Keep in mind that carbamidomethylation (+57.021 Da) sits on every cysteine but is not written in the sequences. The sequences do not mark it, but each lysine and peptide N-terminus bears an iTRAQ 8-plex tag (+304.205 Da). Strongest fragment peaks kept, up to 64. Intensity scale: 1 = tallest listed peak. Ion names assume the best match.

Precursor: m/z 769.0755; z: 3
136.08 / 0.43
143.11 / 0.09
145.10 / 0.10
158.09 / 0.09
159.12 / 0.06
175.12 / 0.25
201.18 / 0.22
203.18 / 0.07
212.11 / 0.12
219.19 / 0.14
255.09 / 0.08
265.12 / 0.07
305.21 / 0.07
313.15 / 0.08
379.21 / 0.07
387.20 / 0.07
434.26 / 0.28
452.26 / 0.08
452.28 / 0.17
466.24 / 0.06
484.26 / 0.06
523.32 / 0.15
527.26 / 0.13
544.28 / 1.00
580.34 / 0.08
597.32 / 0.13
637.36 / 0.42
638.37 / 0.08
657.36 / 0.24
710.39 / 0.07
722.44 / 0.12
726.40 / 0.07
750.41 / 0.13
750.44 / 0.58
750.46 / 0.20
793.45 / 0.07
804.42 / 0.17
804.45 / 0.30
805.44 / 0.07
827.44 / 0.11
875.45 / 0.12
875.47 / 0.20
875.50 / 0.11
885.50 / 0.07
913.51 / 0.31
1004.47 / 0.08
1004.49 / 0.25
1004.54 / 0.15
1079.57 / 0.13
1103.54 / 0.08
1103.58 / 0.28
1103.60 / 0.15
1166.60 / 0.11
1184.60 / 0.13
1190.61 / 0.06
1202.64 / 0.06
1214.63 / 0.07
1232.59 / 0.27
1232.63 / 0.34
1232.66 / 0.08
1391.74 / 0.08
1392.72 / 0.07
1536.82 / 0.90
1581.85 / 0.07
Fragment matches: 175.12 -> y1 +R, 544.28 -> y5, 657.36 -> y6 +I, 875.47 -> y8 +AF, 1103.58 -> y10 +VE, 1190.61 -> y11 +S, 1392.72 -> y13 +TT, 452.28 -> b1 +F, 523.32 -> b2 +A, 580.34 -> b3 +G, 637.36 -> b4 +G, 750.44 -> b5 +L, 913.51 -> b6 +Y, 1202.64 -> b9 +TTS, 158.09 -> y1-NH3, 527.26 -> y5-NH3, 1184.60 -> b9-H2O, 265.12 -> internal YT, 313.15 -> internal PNT, 136.08 -> Y immonium
ID: FAGGLYTTSVEAFIPNTGR
P(correct): 0.99
Modifications: only the fixed ones
Molecular formula: C98[13C]7H161N26[15N]O31
Calculated mass: 2304.2057 Da
Precursor mass error: -0.4 ppm
Bonds covered: 12 of 18
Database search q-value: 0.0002
Observed mass: 2304.205 Da
Stretches of unproven order: V10-E11, A12-F13, P15-G18

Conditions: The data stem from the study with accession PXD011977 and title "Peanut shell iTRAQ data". The biological source of the sample is Arachis hypogaea. The sample was digested using trypsin. MS/MS acquired on TripleTOF 5600.